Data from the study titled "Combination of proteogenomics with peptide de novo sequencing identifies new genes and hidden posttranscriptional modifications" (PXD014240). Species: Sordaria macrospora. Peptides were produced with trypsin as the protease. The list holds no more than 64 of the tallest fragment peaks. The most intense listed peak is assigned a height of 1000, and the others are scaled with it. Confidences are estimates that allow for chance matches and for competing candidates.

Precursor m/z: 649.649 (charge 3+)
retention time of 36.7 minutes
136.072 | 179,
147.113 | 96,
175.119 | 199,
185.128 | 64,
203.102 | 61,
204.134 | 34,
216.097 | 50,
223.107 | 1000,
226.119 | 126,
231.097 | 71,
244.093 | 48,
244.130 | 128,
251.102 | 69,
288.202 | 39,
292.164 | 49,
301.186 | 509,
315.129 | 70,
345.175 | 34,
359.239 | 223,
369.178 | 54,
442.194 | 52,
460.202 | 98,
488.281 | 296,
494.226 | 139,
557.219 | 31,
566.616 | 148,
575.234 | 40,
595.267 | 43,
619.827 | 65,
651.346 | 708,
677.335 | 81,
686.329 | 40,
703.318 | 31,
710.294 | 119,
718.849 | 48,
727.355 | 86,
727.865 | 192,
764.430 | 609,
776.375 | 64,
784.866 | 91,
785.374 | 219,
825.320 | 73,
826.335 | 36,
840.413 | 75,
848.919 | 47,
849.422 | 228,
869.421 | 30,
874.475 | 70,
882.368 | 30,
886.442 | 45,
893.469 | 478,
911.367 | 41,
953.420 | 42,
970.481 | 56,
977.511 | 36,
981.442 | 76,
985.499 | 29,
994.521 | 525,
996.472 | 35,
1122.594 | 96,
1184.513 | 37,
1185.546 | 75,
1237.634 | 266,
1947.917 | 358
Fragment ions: 175.119 (y1); 185.128 (int AL); 203.102 (int TE-CO); 223.107 (a2); 231.097 (int TE); 244.130 (int KD); 251.102 (b2); 288.202 (y2); 292.164 (int YK); 345.175 (int KDT); 359.239 (y3); 460.202 (int KDTN(deam)); 488.281 (y4); 494.226 (b4); 595.267 (b5); 651.346 (y5); 710.294 (b6); 718.849 (y12-NH3++); 727.355 (y12++); 764.430 (y6); 776.375 (y13-NH3++); 784.866 (y13++); 825.320 (b7); 840.413 (y14-NH3++); 848.919 (y14++); 893.469 (y7); 953.420 (b8); 977.511 (y8-NH3); 994.521 (y8); 1122.594 (y9); 1237.634 (y10)
Candidate peptides:
- SYKDTN(deam)DKTELYEALR, very high
Mods: deamidation on N6; Formula: C84H131N21O32; Intensity explained: 65%; Backbone bonds with an ion: 14 of 15; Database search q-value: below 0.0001; Protein match: Uncharacterized protein (SMACR_02856, A0A8S8ZPR3)